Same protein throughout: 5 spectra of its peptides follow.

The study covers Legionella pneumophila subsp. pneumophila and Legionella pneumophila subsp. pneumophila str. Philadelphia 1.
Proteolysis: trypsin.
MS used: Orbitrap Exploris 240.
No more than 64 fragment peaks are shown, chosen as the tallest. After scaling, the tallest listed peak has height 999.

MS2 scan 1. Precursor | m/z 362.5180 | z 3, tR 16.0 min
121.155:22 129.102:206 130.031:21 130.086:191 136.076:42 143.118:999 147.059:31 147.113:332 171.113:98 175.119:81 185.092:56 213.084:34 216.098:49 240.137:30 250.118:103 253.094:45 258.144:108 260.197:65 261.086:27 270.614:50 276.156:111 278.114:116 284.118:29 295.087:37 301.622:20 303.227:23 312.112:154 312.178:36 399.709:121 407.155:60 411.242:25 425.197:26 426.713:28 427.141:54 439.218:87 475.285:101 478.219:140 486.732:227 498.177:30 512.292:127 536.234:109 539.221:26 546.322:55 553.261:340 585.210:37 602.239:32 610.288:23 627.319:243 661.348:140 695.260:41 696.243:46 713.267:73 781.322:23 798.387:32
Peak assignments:
147.113 y1 +K
260.197 y2 +I
475.285 y4 +SQ
546.322 y5 +A
661.348 y6 +D
399.709 y7 2+ +H
486.732 y8 2+ +C[Propionamide]
425.197 b3 +LC[Propionamide]H
270.614 b4 2+ +D
129.102 y1-H2O
130.086 y1-NH3
478.219 y8-NH3 2+
427.141 C[Propionamide]HD internal
498.177 C[Propionamide]HDA internal
Proposed sequence: LC[Propionamide]HDASQIK
P(correct): 90%

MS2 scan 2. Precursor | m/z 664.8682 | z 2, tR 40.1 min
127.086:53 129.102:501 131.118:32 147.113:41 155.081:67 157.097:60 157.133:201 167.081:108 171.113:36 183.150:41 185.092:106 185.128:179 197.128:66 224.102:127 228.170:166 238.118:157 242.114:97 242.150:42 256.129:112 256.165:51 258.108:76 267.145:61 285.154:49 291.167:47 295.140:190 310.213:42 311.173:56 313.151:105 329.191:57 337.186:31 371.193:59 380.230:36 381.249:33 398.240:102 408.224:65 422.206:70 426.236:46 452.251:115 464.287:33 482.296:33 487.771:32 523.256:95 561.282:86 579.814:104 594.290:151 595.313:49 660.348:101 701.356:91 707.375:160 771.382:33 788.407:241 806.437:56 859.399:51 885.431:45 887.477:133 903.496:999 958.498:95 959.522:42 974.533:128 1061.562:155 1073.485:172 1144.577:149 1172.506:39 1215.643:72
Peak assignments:
147.113 y1 +K
291.167 y3 +GS
422.206 y4 +M
523.256 y5 +T
594.290 y6 +A
707.375 y7 +I
806.437 y8 +V
903.496 y9 +P
452.251 y9 2+
974.533 y10 +A
487.771 y10 2+
1061.562 y11 +S
579.814 y12 2+ +P
1215.643 y13 +G
171.113 b2 +IG
426.236 b5 +PSA
129.102 y1-H2O
337.186 b4-H2O
408.224 b5-H2O
398.240 a5
224.102 GPS-H2O internal
238.118 PSA-H2O internal
242.114 GPS internal
256.129 PSA internal
310.213 PVI internal
313.151 GPSA internal
381.249 APVI internal
482.296 PVIAT internal
Proposed sequence: IGPSAPVIATMGSK
P(correct): 99%

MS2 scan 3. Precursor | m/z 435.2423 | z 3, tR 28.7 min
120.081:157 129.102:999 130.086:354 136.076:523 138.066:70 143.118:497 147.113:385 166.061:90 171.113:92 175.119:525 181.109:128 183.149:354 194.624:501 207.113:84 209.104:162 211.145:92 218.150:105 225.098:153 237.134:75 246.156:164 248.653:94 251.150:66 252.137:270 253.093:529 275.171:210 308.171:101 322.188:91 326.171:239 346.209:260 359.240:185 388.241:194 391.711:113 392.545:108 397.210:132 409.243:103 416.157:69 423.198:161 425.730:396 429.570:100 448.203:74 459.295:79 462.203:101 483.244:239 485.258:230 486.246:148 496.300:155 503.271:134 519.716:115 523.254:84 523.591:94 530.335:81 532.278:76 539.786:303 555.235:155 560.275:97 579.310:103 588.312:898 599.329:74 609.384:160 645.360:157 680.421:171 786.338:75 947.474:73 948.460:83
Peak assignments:
175.119 y1 +R
388.241 y3 +GR
194.624 y3 2+
503.271 y4 +N[Deamidated]
252.137 y4 2+
425.730 y7 2+ +AYL
483.244 y8 2+ +D
539.786 y9 2+ +L
588.312 y10 2+ +P
392.545 y10 3+
485.258 y4-H2O
486.246 y4-NH3
599.329 y5-NH3
947.474 y8-H2O
948.460 y8-NH3
579.310 y10-H2O 2+
429.570 precursor-NH3 3+
326.171 PLD internal
397.210 PLDA internal
560.275 PLDAY internal
136.076 imm. Y
Proposed sequence: KPLDAYLN[Deamidated]GRR
P(correct): 99%

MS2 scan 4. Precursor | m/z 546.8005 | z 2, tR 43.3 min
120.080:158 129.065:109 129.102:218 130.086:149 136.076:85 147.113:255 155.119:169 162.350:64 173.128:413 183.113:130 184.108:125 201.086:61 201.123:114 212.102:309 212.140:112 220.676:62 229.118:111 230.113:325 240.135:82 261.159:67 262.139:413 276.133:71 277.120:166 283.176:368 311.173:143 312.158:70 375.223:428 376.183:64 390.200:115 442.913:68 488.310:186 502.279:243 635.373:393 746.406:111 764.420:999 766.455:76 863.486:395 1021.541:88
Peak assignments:
147.113 y1 +K
262.139 y2 +D
375.223 y3 +L
488.310 y4 +I
635.373 y5 +F
764.420 y6 +E
863.486 y7 +V
1021.541 y9 +GT
129.065 b2 +AG
230.113 b3 +T
129.102 y1-H2O
130.086 y1-NH3
746.406 y6-H2O
502.279 y9-H2O 2+
212.102 b3-H2O
311.173 b4-H2O
173.128 TV-CO internal
183.113 TV-H2O internal
201.123 TV internal
229.118 VE internal
261.159 FI internal
277.120 EF internal
390.200 EFI internal
120.080 imm. F
Proposed sequence: AGTVEFILDK
P(correct): 99%

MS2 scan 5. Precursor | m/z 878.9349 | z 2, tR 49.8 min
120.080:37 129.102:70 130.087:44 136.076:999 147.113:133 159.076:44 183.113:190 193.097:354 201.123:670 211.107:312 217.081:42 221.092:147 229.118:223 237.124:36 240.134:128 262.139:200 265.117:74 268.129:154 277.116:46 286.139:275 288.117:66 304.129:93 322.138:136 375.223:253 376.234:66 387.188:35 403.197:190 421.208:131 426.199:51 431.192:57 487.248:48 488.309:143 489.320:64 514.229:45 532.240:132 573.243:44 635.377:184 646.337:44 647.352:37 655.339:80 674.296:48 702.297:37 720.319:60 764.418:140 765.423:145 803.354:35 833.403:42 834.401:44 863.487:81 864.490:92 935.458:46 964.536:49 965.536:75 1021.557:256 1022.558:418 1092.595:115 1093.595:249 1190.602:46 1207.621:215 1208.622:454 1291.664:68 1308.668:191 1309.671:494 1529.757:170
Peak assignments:
147.113 y1 +K
262.139 y2 +D
375.223 y3 +L
488.309 y4 +I
635.377 y5 +F
764.418 y6 +E
863.487 y7 +V
964.536 y8 +T
1021.557 y9 +G
1092.595 y10 +A
1207.621 y11 +N[Deamidated]
1308.668 y12 +T
229.118 b2 +EV
286.139 b3 +G
129.102 y1-H2O
130.087 y1-NH3
1190.602 y11-NH3
211.107 b2-H2O
268.129 b3-H2O
431.192 b4-H2O
532.240 b5-H2O
201.123 a2
159.076 GT internal
193.097 GY-CO internal
217.081 TN[Deamidated] internal
221.092 GY internal
237.124 YT-CO internal
265.117 YT internal
277.116 EF internal
288.117 TN[Deamidated]A internal
304.129 GYT-H2O internal
322.138 GYT internal
387.188 GTVE internal
421.208 VGYT internal
120.080 imm. F
136.076 imm. Y
Proposed sequence: EVGYTN[Deamidated]AGTVEFILDK
P(correct): 95%

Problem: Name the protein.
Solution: Biotin carboxylase (lpg2664, Q5ZS55, Legionella pneumophila).

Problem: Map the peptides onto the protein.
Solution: KPLDAYLNGRR (54-64), IGPSAPVIATMGSK (102-115), LCHDASQIK (169-177), EVGYTNAGTVEFILDK (264-279), AGTVEFILDK (270-279).

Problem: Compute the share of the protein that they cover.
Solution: They account for 50 of the protein's 471 residues (11%).